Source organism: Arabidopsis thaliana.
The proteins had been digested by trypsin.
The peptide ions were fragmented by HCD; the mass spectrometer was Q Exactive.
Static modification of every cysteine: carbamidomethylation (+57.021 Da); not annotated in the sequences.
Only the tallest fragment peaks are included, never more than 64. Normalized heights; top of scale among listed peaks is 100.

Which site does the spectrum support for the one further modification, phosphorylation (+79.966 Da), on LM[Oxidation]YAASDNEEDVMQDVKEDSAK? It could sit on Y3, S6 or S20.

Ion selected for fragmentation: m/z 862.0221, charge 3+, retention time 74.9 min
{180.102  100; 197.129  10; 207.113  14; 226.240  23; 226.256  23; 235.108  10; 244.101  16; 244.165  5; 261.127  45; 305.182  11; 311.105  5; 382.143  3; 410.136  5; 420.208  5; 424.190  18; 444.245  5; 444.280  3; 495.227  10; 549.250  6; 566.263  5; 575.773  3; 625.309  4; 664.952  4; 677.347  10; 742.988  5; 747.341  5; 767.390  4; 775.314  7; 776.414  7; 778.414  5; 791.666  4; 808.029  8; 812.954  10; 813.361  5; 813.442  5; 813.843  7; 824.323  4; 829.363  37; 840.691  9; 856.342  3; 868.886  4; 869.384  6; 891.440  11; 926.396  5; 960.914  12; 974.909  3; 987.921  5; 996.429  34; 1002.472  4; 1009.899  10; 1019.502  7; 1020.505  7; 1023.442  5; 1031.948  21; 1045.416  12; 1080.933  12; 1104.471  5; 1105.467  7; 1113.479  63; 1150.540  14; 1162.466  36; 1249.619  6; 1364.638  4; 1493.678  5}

The modification resides on S6; written in full, LM[Oxidation]YAAS[Phospho]DNEEDVMQDVKEDSAK. The ions b3 at 424.190, y18^2+ at 1045.416 and y19^2+ at 1080.933 fit S6 and not Y3. Checked against y3 at 305.182, y8 at 891.440 and y10 at 1150.540: S6 fits, no fit for S20.

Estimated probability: 99%
Peak annotations: 1113.479 [y20-H3PO4^2+], 261.127 [b2], 829.363 [prec-H3PO4^3+], 1162.466 [y20^2+], 996.429 [y18-H3PO4^2+], 1031.948 [y19-H3PO4^2+], 424.190 [b3], 1150.540 [y10], 207.113 [internal-YA-CO], 1080.933 [y19^2+], 960.914 [y17-H3PO4^2+], 1045.416 [y18^2+], 891.440 [y8], 305.182 [y3], 495.227 [b4], 235.108 [internal-YA], 197.129 [b2-CH4SO], 677.347 [y6], 1009.899 [y17^2+], 840.691 [prec-CH4SO^3+], 776.414 [y7], 1020.505 [y9 13C], 775.314 [y20^3+], 1019.502 [y9], 549.250 [y5], 1249.619 [y11], 869.384 [y15^2+ 13C], 926.396 [y16^2+], 420.208 [y4], 1493.678 [y13], 311.105 [internal-M[Oxidation]Y], 566.263 [b5], 747.341 [y13^2+], 1364.638 [y12], 824.323 [y21^3+], 868.886 [y15^2+], 625.309 [y11^2+], 1002.472 [y9-NH3], 856.342 [prec-NH3^3+], 575.773 [y10^2+], 382.143 [internal-M[Oxidation]YA]